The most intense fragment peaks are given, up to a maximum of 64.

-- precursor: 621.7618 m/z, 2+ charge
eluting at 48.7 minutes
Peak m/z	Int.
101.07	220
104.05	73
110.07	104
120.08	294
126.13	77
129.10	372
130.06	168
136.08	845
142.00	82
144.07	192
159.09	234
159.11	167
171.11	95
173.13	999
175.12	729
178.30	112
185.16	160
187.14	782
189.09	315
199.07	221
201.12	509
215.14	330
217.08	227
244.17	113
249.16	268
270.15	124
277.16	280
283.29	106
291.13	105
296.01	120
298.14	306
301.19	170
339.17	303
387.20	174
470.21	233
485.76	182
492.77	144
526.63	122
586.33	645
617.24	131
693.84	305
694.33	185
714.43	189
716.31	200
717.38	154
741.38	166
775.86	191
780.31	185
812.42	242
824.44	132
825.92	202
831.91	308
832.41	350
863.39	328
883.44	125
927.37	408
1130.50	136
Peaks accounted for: 470.21 [y3]; 617.24 [y4]; 780.31 [y5]; 927.37 [y6]; 217.08 [b2]; 129.10 [y1-H2O]; 716.31 [y5-CH4SO]; 199.07 [b2-H2O]; 298.14 [b3-H2O]; 189.09 [a2]; 104.05 [imm. M]; 120.08 [imm. F]; 136.08 [imm. Y]
ID: DTVFYM[+15.9949]C[+57.0215]YK - highly likely
Molecular formula: C56H79N11O17S2
Calculated mass: 1241.5097 Da
Intensity explained: 26%
Backbone bonds with an ion: 5 of 8
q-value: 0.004
Measured neutral mass: 1241.509 Da
Residues whose order the peaks leave open: D1-T2, C7-K9

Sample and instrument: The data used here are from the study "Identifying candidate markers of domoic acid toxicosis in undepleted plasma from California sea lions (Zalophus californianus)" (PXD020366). The sample under study is from Zalophus californianus. Sample conditions: material: plasma, undepleted. Digest: trypsin. Spectra were acquired on Orbitrap Fusion Lumos.